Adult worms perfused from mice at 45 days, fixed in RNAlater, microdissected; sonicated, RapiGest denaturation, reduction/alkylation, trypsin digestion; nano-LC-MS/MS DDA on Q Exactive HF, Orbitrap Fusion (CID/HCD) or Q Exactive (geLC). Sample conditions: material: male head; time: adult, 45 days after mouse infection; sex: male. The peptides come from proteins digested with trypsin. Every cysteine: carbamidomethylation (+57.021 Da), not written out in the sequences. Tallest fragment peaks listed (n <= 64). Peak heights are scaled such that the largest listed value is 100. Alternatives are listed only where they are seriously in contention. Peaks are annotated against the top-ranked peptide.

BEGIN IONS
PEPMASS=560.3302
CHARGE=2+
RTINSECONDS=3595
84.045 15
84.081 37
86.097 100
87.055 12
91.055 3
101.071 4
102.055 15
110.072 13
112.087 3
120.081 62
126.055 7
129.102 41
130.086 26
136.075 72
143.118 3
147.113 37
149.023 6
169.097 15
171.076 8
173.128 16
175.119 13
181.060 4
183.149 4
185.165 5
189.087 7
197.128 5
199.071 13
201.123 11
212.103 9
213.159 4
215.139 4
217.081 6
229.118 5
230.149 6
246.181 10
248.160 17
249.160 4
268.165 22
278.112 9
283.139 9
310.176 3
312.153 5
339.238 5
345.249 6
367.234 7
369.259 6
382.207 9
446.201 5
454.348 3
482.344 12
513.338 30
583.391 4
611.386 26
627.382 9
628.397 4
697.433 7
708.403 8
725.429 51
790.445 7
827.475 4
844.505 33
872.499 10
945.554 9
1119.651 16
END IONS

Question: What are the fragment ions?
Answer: Imm-L/I (86.097), Imm-F (120.081), b6 (725.429), y1-H2O (129.102), Imm-K-NH3 (84.081), y1 (147.113), a7 (844.505), y1-NH3 (130.086), b5 (611.386), y2 (248.160), parent (1119.651), Imm-E (102.055), Imm-E-H2O (84.045), b4 (482.344), Imm-N (87.055), b7 (872.499), b6-NH3 (708.403), a6 (697.433), b3 (369.259), y2-H2O (230.149), a5 (583.391), Imm-R-NH3 (112.087), a4 (454.348)

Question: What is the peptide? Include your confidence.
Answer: RLVLENFTK
Certainty: confident, 99%